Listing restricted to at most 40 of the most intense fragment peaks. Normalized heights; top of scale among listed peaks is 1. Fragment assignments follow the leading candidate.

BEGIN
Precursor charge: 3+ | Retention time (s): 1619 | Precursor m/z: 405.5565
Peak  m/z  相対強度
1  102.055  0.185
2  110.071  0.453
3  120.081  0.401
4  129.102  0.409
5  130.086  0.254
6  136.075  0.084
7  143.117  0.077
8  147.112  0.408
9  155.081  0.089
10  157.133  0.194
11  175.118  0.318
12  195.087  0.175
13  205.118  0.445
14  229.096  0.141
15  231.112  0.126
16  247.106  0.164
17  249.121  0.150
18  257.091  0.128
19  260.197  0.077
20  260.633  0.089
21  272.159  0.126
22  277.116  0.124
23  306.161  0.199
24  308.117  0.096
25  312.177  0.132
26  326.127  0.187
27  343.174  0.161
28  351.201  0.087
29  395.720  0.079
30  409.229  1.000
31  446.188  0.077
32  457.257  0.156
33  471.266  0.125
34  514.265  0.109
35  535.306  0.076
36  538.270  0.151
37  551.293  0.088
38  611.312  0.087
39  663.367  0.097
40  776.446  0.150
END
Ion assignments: y1 +K = 147.112, y2 +L = 260.197, y5 +SST = 535.306, y6 +Q = 663.367, y7 +L = 776.446, y8++ +H = 457.257, y10++ +GM = 551.293, y1-H2O = 129.102, y1-NH3 = 130.086, y9-NH3++ = 514.265, a2 = 143.117, int. GMH = 326.127, immonium H = 110.071
Sequence: LGMHLQSSTLK
Confidence in the match: confident, 99%
Modified residues: none
Formula: C52H91N15O16S
Calculated monoisotopic mass: 1213.6489 Da
Share of listed intensity explained: 33%
Backbone bonds with an ion: 7 of 10
Observed mass: 1213.648 Da

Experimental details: Digestion was done with trypsin. The data come from Q Exactive HF.